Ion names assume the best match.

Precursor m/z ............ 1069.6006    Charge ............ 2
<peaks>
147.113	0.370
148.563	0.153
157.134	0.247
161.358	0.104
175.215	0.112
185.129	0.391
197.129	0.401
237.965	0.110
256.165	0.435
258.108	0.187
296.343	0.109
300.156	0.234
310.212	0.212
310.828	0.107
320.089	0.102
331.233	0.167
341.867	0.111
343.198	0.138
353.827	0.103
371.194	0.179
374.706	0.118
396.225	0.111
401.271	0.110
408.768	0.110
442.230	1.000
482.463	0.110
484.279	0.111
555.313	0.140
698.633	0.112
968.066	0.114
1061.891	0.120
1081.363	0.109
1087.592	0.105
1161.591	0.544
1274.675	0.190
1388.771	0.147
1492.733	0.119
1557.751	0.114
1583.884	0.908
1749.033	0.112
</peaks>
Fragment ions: {"y1 +K": 147.113, "y3 +AL": 331.233, "y11": 1161.591, "y12 +I": 1274.675, "y15 +PVL": 1583.884, "b2 +AI": 185.129, "b3 +A": 256.165, "b5 +AD": 442.230, "b6 +L": 555.313, "a2": 157.134, "int(PV)": 197.129, "int(AAD)": 258.108, "int(ADL)": 300.156, "int(LPV)": 310.212, "int(IAAD)": 371.194}
Likeliest peptide: AIAADLPVLISENC(+57.02)GLGIALK
Match confidence: high, 90%
Formula: C95H164N24O29S
Calculated mass: 2137.1817 Da
Error: +2.3 ppm
Bonds covered: 8 of 20
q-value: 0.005

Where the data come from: Proteolysis was carried out with trypsin. MS used: Q Exactive.